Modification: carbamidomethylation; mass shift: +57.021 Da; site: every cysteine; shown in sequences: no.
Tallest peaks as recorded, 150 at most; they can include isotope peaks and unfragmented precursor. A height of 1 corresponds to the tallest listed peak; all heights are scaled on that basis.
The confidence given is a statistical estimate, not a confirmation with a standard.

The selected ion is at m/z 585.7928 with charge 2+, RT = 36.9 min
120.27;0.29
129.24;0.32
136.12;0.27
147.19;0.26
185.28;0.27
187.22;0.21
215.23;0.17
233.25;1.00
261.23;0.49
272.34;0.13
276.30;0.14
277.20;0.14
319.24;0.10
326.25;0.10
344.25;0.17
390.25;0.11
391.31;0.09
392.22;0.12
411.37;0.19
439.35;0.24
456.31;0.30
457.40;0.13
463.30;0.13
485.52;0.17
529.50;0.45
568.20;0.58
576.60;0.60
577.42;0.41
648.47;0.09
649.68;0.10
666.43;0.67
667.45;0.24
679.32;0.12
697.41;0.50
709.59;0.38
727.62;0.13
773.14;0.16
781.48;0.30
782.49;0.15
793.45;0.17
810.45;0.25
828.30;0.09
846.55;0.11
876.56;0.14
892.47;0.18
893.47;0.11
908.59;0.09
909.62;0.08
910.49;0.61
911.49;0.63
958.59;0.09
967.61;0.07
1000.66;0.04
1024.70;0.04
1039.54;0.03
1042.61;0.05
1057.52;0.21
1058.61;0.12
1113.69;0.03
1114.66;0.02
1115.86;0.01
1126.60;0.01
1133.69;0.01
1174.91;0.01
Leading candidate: LFEDPLHDGK (prob. 99%)
Precursor error: -0.5 ppm
Matched intensity: 54%
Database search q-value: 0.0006
Precursor neutral mass: 1169.571 Da
Ions assigned: 120.27 imm F; 129.24 y1-18; 147.19 y1; 233.25 a2; 261.23 b2; 319.24 y3; 390.25 b3; 439.35 y4-17; 456.31 y4; 457.40 y4 13C; 529.50 y9^2; 576.60 p-18^2; 666.43 y6; 667.45 y6 13C; 697.41 b6-18; 781.48 y7; 782.49 y7 13C; 892.47 y8-18; 910.49 y8; 967.61 b8; 1024.70 b9; 1039.54 y9-18; 1057.52 y9; 1058.61 y9 13C

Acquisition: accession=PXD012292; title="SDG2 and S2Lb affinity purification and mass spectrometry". Sample species: Arabidopsis thaliana. Affinity purification-mass spectrometry was used to identify proteins interacting with the Arabidopsis histone H3K4 methyltransferase SDG2 and the COMPASS-like subunit S2Lb. Immunoprecipitates from myc-SDG2 and S2Lb-GFP expressing seedlings were compared with wild-type seedling controls across biological replicates. Experimental condition: material: seedlings; time: 10 days old. Digestion of the proteins employed trypsin. Analysis was carried out on Orbitrap Fusion. Low-resolution MS/MS; allow 0.5 m/z on fragment masses.